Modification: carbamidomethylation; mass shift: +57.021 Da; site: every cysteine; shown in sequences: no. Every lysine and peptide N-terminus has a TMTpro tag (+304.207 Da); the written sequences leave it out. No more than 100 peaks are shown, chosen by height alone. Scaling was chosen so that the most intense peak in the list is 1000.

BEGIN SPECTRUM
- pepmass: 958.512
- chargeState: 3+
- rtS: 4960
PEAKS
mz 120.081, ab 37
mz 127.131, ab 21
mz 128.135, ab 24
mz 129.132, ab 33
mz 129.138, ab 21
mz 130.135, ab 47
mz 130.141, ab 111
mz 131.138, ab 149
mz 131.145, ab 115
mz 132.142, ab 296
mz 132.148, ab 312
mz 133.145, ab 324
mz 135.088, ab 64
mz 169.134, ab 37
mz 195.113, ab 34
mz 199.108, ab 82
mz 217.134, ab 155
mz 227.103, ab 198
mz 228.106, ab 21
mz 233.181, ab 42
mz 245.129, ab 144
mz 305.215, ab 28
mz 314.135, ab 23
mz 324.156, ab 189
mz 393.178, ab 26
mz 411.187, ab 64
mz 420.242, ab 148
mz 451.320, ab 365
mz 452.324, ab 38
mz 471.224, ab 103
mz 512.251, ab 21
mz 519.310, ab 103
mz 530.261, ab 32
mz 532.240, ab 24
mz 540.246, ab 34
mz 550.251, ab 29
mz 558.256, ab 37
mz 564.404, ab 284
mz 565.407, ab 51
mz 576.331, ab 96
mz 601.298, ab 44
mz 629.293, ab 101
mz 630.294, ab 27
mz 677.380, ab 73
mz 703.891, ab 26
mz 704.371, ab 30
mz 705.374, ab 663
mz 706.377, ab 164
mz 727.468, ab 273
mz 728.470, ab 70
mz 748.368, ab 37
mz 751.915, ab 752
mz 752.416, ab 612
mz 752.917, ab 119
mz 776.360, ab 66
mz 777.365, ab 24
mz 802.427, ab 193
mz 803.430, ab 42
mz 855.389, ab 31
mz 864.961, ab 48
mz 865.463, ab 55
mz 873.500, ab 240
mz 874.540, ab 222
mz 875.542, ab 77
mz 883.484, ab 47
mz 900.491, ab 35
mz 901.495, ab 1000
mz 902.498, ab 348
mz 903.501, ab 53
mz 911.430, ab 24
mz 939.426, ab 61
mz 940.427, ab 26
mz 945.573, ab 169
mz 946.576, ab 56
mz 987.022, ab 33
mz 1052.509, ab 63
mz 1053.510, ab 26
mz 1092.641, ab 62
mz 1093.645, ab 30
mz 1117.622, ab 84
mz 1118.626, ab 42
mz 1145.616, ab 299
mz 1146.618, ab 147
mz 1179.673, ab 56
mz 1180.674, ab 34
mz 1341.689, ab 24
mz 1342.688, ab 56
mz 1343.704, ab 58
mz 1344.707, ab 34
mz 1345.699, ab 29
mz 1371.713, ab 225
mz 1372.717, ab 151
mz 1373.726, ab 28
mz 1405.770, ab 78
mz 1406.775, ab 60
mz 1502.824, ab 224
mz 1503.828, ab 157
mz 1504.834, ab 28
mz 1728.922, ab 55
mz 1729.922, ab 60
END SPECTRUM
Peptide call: DVGEPVPFPEPPESFAFYIK
Conf.: confident
Modifications: only the fixed ones; Bonds covered: 16 of 19; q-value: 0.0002; Taxon: Mus musculus; Order not shown by the fragments: P7-F8, P9-E10, P12-E13
Interpreted peaks: 120.081 Imm-F | 127.131 reporter ion | 128.135 reporter ion | 129.132 reporter ion | 129.138 reporter ion | 130.135 reporter ion | 130.141 reporter ion | 131.138 reporter ion | 131.145 reporter ion | 132.142 reporter ion | 132.148 reporter ion | 133.145 reporter ion | 195.113 PP internal | 199.108 EP-CO internal | 217.134 PF-CO internal | 227.103 EP internal | 228.106 EP internal M+1 | 245.129 PF internal | 305.215 tag ion | 314.135 PES internal | 324.156 PEP internal | 411.187 PPES internal | 420.242 b1 | 451.320 y1 | 452.324 y1 M+1 | 471.224 PFPE internal | 519.310 b2 | 532.240 PESFA internal | 550.251 PEPPE internal | 558.256 PPESF internal | 564.404 y2 | 565.407 y2 M+1 | 576.331 b3 | 629.293 PPESFA internal | 630.294 PPESFA internal M+1 | 677.380 a4 | 705.374 b4 | 706.377 b4 M+1 | 727.468 y3 | 728.470 y3 M+1 | 751.915 y10²⁺ | 752.416 y10²⁺ M+1 | 752.917 y10²⁺ M+2 | 802.427 b5 | 803.430 b5 M+1 | 864.961 y12²⁺ | 865.463 y12²⁺ M+1 | 873.500 a6 | 874.540 y4 | 875.542 y4 M+1 | 883.484 b6-H2O | 901.495 b6 | 902.498 b6 M+1 | 903.501 b6 M+2 | 945.573 y5 | 946.576 y5 M+1 | 987.022 y14²⁺ | 1092.641 y6 | 1093.645 y6 M+1 | 1117.622 a8 | 1118.626 a8 M+1 | 1145.616 b8 | 1146.618 b8 M+1 | 1179.673 y7 | 1180.674 y7 M+1 | 1371.713 b10 | 1372.717 b10 M+1 | 1373.726 b10 M+2 | 1405.770 y9 | 1406.775 y9 M+1 | 1502.824 y10 | 1503.828 y10 M+1 | 1504.834 y10 M+2 | 1728.922 y12 | 1729.922 y12 M+1

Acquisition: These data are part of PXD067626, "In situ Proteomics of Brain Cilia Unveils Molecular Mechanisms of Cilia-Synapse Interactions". The sample derives from Mus musculus. Peptides were produced with trypsin as the protease. The experiment used HCD for fragmentation.